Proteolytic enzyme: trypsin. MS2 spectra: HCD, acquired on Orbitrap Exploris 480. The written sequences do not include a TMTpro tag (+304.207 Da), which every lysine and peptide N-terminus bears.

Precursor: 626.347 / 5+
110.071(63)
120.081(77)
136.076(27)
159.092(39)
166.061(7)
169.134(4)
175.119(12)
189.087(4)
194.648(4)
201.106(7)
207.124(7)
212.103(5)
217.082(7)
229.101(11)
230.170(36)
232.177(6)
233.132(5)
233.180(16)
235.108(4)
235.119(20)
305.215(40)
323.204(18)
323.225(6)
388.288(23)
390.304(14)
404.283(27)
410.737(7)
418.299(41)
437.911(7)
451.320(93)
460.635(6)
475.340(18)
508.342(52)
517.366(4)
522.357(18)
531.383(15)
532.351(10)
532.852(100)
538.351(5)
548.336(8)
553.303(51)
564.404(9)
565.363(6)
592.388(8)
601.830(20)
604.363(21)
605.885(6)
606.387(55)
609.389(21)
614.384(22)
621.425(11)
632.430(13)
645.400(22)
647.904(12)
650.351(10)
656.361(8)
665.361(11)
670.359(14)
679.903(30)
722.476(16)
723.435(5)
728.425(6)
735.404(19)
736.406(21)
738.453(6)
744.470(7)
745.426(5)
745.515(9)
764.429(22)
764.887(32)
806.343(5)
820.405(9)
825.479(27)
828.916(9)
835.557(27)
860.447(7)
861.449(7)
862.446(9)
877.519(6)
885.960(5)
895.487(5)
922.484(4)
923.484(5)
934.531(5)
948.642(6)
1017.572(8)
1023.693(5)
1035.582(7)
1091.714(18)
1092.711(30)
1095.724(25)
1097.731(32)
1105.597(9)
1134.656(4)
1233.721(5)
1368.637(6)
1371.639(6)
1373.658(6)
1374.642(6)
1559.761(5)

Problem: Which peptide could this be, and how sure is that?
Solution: VIKDFM[Oxidation]IQGGDFTRGDGTGGK
Confidence: 0.99
Runners-up: none

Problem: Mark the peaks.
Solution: 120.081 Imm-F, 305.215 tag ion, 404.283 b1, 451.320 y1, 475.340 b3(2+), 508.342 y2, 517.366 b2, 532.852 b4(2+), 548.336 y3-NH3, 565.363 y3, 606.387 b5(2+), 650.351 y10(2+), 679.903 b6(2+), 723.435 y5, 764.887 y13(2+), 820.405 y14-NH3(2+), 828.916 y14(2+), 895.487 y7

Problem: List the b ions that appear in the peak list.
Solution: b1, b2, b3, b4, b5 and b6.

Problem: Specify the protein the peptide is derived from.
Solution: Peptidyl-prolyl cis-trans isomerase B (PPIB, P23284), residues 96 to 116.

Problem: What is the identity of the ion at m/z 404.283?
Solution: For m/z 404.283, the assignment is b1: the first residue (V), charge 1+.